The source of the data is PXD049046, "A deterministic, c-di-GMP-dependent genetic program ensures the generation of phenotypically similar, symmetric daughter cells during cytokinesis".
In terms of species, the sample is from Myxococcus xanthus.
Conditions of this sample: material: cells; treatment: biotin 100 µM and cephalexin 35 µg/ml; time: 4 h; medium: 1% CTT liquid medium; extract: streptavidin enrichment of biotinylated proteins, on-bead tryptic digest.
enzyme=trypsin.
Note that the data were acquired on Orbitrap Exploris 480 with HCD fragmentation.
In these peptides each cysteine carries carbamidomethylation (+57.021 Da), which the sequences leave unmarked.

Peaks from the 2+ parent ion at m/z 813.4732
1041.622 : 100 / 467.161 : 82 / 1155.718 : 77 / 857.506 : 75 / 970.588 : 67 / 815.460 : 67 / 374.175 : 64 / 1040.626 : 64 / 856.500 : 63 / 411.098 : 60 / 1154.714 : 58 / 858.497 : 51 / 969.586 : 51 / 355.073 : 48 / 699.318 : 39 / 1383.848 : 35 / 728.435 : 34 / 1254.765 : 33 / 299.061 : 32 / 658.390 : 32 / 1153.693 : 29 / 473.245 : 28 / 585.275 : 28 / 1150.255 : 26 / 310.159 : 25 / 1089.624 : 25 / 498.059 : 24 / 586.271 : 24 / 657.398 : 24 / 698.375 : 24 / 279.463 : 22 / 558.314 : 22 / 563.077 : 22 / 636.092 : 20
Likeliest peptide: MIEVIAIQAAQAVLR - 0.99
Modifications: none
Theoretical neutral mass: 1624.9334 Da
Intensity explained: 24%
Cleavages seen: 7 of 14
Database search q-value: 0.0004
Precursor neutral mass: 1624.932 Da
Order not fixed by the main ion series: M1-E3, A10-R15
Matched peaks:
1041.622 : 100 = unassigned / 467.161 : 82 = unassigned / 1155.718 : 77 = unassigned / 857.506 : 75 = unassigned / 970.588 : 67 = unassigned / 815.460 : 67 = unassigned / 374.175 : 64 = b3+ / 1040.626 : 64 = y10+ / 856.500 : 63 = y8+ / 411.098 : 60 = unassigned / 1154.714 : 58 = unassigned / 858.497 : 51 = unassigned / 969.586 : 51 = y9+ / 355.073 : 48 = unassigned / 699.318 : 39 = unassigned / 1383.848 : 35 = unassigned / 728.435 : 34 = y7+ / 1254.765 : 33 = unassigned / 299.061 : 32 = unassigned / 658.390 : 32 = unassigned / 1153.693 : 29 = y11+ / 473.245 : 28 = b4+ / 585.275 : 28 = unassigned / 1150.255 : 26 = unassigned / 310.159 : 25 = unassigned / 1089.624 : 25 = unassigned / 498.059 : 24 = unassigned / 586.271 : 24 = unassigned / 657.398 : 24 = y6+ / 698.375 : 24 = unassigned / 279.463 : 22 = unassigned / 558.314 : 22 = unassigned / 563.077 : 22 = unassigned / 636.092 : 20 = unassigned